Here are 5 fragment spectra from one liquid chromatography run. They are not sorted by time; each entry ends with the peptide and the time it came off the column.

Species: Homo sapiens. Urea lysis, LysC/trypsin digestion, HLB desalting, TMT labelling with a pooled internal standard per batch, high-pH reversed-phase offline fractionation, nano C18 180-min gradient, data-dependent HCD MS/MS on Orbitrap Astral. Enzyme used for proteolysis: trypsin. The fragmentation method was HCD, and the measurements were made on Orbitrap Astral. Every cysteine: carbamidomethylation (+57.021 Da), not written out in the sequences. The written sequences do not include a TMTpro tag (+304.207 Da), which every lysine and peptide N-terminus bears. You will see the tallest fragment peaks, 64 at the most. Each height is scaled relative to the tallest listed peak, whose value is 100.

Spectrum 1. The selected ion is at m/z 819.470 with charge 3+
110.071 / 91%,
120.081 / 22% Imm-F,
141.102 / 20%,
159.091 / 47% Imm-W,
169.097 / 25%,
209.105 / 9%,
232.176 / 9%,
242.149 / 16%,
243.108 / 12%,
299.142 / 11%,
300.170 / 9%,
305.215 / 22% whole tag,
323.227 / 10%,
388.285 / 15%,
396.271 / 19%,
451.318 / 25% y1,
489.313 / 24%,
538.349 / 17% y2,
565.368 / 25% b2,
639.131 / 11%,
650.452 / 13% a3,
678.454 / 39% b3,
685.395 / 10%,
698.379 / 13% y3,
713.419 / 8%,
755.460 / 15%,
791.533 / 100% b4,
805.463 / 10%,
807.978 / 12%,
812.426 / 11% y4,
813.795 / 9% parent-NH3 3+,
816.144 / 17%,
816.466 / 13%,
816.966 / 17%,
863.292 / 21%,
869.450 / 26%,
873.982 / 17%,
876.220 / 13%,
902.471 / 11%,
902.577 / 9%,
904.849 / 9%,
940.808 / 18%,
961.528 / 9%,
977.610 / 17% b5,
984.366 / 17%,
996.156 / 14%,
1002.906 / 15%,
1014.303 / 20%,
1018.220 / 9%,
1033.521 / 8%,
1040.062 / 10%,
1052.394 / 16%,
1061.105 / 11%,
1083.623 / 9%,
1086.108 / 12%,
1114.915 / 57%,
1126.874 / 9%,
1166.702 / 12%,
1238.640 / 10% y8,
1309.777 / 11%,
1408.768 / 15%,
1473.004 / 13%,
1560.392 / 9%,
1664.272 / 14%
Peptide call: LFLLWLQALQNNCSK (99%)
Retention time: 17.3 min

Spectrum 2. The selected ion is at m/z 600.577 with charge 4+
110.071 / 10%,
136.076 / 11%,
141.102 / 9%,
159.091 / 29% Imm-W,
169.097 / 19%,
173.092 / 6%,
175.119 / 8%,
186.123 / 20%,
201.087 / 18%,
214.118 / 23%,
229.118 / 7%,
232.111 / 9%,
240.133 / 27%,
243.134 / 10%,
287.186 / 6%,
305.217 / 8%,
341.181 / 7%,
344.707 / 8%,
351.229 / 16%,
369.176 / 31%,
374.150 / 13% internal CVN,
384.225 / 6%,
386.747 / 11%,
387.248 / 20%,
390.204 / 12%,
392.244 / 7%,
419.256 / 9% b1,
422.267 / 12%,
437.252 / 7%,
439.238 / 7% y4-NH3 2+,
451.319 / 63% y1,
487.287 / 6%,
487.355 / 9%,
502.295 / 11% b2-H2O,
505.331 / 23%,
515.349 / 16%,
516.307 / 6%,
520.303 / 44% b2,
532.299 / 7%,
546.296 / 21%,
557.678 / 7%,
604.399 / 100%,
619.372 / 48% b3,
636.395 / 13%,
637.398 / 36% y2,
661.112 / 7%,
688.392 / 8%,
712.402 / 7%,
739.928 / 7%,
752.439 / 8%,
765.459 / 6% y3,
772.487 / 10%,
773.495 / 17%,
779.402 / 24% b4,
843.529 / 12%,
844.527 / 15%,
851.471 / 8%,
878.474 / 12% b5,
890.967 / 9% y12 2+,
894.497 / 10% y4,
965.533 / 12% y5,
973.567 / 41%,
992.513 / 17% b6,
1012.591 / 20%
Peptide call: NTVCVNVELTAEQWK (99%)
Retention time: 10.6 min

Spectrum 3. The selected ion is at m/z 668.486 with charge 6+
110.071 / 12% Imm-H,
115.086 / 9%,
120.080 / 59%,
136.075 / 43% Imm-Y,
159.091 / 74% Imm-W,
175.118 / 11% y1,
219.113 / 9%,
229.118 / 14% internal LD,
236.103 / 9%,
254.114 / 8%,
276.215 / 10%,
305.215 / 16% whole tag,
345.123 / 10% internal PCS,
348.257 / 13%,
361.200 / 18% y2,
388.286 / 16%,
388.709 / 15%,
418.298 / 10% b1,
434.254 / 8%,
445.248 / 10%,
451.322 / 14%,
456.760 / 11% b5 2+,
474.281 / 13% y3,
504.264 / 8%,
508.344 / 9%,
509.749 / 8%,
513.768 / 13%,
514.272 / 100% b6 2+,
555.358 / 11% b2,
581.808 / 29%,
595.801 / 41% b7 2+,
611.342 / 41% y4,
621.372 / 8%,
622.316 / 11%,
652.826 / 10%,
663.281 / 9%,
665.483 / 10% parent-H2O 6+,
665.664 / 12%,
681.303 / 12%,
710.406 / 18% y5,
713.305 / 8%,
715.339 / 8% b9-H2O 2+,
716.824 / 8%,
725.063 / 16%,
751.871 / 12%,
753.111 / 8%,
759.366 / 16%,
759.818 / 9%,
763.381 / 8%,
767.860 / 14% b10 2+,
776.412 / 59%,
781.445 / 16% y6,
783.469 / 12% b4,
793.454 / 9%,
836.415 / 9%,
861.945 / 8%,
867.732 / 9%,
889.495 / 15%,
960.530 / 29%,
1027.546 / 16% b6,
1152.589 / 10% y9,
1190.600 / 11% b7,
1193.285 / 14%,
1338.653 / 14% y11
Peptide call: LHLDEDYPCSLVGNWNTWYGEQDQAVHLWR (99%)
Retention time: 13.7 min

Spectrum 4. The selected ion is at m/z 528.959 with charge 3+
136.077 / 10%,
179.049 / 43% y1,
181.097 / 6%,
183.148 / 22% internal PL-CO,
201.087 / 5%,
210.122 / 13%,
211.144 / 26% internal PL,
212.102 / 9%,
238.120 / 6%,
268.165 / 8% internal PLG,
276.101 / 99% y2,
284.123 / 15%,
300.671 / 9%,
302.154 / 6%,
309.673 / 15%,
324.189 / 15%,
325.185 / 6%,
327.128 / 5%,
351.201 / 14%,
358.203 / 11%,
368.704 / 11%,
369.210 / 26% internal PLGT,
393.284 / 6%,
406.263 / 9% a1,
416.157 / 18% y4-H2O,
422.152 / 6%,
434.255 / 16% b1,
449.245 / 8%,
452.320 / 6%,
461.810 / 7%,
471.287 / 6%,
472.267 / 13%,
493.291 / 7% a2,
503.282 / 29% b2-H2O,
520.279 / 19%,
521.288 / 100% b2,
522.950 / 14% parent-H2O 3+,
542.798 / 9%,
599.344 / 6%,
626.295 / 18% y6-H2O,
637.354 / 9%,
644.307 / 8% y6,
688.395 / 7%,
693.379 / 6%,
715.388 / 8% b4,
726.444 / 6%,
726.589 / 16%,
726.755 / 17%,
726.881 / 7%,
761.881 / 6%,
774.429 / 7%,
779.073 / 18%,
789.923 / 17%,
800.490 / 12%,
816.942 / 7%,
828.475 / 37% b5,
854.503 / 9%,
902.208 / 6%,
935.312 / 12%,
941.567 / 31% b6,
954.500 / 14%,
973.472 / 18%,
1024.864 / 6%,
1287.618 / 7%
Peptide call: ESPPLLPLGTPC (99%)
Retention time: 12.9 min

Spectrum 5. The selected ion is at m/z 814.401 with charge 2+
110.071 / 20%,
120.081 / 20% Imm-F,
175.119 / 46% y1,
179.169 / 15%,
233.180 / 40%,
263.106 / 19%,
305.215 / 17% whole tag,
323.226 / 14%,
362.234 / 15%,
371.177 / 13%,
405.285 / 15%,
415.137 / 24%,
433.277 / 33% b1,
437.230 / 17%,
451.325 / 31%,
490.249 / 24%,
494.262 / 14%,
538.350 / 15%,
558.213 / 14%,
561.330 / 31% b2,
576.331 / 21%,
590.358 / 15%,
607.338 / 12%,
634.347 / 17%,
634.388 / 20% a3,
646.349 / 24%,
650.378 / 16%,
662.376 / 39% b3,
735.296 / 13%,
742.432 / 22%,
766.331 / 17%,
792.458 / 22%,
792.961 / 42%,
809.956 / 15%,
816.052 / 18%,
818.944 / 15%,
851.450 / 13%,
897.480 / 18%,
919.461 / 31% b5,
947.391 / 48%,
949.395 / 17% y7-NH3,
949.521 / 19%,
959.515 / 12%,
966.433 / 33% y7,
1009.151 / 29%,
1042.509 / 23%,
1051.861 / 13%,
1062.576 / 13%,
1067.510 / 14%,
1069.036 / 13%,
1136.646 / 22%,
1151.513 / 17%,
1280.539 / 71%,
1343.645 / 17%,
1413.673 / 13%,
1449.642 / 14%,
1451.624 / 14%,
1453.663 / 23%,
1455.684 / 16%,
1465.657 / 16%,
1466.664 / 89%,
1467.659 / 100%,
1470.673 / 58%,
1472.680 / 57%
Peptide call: QQTPCLFCNR (95%)
Retention time: 4.0 min